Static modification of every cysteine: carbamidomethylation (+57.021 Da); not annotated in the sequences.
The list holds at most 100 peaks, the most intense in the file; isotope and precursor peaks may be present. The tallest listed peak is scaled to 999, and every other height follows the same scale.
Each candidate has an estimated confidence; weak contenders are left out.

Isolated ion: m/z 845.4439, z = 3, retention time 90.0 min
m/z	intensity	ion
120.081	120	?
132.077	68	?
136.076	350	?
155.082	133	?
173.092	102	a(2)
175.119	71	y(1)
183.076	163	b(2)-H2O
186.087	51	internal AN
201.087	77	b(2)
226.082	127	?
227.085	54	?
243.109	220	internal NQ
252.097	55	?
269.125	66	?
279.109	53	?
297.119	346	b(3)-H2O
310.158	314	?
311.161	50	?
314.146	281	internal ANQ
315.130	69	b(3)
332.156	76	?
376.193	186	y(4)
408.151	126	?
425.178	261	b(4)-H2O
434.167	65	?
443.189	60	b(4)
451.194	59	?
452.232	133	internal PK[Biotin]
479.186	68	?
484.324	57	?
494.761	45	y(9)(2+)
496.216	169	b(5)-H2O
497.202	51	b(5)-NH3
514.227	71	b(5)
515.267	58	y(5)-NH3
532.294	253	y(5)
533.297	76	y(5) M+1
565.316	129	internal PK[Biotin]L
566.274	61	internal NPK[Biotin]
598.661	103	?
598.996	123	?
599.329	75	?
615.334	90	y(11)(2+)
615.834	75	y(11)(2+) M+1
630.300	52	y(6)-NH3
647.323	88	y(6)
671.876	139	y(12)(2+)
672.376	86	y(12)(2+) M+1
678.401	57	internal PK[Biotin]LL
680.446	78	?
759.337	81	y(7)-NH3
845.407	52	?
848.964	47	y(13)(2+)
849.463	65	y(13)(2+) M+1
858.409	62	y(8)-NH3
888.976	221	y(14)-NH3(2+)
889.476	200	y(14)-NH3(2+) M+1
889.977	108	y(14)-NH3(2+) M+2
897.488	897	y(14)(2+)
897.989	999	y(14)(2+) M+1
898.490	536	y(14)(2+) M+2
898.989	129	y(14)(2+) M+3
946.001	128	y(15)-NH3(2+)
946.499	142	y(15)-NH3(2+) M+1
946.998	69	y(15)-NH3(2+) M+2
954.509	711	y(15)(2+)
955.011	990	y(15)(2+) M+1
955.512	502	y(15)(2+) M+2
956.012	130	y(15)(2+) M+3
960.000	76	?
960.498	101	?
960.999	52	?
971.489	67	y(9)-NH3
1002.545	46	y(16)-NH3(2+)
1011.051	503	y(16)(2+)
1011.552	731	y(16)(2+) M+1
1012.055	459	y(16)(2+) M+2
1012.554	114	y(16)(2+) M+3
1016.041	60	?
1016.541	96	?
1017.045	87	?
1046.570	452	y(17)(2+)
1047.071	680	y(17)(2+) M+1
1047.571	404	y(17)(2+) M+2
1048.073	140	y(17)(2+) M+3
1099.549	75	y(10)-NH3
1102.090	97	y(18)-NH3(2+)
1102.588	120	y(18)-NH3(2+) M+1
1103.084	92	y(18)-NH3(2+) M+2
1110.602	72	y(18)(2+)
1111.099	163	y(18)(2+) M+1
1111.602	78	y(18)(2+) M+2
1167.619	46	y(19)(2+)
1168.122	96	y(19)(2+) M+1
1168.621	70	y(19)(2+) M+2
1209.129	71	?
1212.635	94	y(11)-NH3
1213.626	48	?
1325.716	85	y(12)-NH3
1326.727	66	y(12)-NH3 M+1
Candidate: EANQAINPK[Biotin]LLQLVEDRGSGR [fairly confident]
Modified residues: biotinylation on K9 | Molecular formula: C107H180N34O35S | Error: +1.1 ppm | Explained intensity: 83% | Source protein: Probable ATP-dependent RNA helicase DDX5 (Ddx5, Q61656) | Position in protein: 462-482 | Taxon: Mus musculus | Precursor neutral mass: 2533.310 Da | Stretches of unproven order: E1-A2, L11-Q12, L13-E15, G18-G20

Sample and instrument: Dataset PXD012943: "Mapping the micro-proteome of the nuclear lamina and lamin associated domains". Sample source (organism): Mus musculus. Proteins were cut into peptides with trypsin. Mass spectrometer: LTQ Orbitrap. Fragmentation method: HCD.